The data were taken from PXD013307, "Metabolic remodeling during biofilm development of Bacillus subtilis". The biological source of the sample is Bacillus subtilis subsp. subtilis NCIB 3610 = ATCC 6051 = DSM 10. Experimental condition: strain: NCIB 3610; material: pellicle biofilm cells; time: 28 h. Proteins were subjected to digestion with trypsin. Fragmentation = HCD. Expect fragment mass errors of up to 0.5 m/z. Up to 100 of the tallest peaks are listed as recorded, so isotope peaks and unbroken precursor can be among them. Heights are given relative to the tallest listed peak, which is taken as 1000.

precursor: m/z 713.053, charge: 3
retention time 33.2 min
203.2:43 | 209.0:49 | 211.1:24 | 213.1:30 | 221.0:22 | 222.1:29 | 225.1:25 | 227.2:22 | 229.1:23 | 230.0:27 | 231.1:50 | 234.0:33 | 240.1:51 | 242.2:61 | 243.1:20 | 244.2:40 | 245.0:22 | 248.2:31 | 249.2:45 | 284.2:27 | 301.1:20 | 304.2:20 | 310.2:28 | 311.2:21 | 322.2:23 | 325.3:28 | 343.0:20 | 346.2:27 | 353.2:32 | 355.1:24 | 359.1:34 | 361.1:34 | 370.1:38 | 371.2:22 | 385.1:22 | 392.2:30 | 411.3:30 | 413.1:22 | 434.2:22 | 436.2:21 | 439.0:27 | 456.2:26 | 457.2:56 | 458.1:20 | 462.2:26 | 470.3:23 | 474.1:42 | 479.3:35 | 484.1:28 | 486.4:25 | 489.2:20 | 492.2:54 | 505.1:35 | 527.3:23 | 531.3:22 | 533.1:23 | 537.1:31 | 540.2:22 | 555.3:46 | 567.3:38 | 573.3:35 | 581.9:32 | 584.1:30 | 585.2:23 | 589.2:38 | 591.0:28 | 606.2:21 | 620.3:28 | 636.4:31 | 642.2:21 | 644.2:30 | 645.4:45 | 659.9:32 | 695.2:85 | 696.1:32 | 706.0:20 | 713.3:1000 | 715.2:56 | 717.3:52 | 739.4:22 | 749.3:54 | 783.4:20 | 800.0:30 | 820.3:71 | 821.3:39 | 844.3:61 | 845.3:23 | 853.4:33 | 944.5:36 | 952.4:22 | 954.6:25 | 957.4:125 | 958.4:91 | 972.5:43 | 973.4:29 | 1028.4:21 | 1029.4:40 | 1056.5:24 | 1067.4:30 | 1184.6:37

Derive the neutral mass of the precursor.
Mass (neutral) 2136.137 Da, computed as (m/z − 1.00728) × 3.

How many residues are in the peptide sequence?
Length: 19 residues.

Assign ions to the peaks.
537.1,y(4)
749.3,y(6)
820.3,y(7)
957.4,y(8)
1028.4,y(9)
706.0,y(13)^2
304.2,b(2)
531.3,b(4)
972.5,b(9)
555.3,b(10)^2
591.0,b(11)^2
695.2,b(13)^2
853.4,b(8)-18
821.3,y(7) 13C
958.4,y(8) 13C
973.4,b(9) 13C

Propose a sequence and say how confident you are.
RFNIPVSGTHAHALVQAYR
P(correct): 0.99